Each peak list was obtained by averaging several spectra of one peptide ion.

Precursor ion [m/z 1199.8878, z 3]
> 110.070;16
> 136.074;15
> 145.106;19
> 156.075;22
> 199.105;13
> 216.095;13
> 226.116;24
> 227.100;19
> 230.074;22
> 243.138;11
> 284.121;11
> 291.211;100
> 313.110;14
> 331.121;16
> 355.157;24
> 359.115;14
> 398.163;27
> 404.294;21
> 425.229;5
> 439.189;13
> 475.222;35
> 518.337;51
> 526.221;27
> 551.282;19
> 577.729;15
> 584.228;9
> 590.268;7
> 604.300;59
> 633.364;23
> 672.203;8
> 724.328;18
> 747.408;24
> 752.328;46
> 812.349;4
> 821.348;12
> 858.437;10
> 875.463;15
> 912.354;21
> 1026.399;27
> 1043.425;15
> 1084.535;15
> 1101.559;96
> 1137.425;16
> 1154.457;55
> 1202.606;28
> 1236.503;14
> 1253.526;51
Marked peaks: y1 at 291.211, y2 at 404.294, y3 at 518.337, y4 at 633.364, y5 at 747.408, y6 at 875.463, y8 at 1101.559, y8++ at 551.282, y9 at 1202.606, b3 at 475.222, b5 at 752.328, b6 at 912.354, b7 at 1026.399, b8 at 1154.457, b9 at 1253.526, y6-NH3 at 858.437, y8-NH3 at 1084.535, b8-NH3 at 1137.425, b9-NH3 at 1236.503, a5 at 724.328, int(TP) at 199.105, int(NT) at 216.095, int(PE) at 227.100, int(ND) at 230.074, int(DNT-H2O) at 313.110, int(DNT) at 331.121, int(PEQ) at 355.157, int(NDE) at 359.115, int(PEQND) at 584.228, immonium Y at 136.074, whole tag at 145.106
Top hit: (itraq4)-TNDNYC(cam)NQVIDNTNDEVIETPEQNDNIK(itraq4) (very high, 99%)
Order not fixed by the main ion series: T1-D3, N4-Y5, I10-E19, P21-E22

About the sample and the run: The sample under study is from Plasmodium falciparum. Spectra were acquired by HCD fragmentation.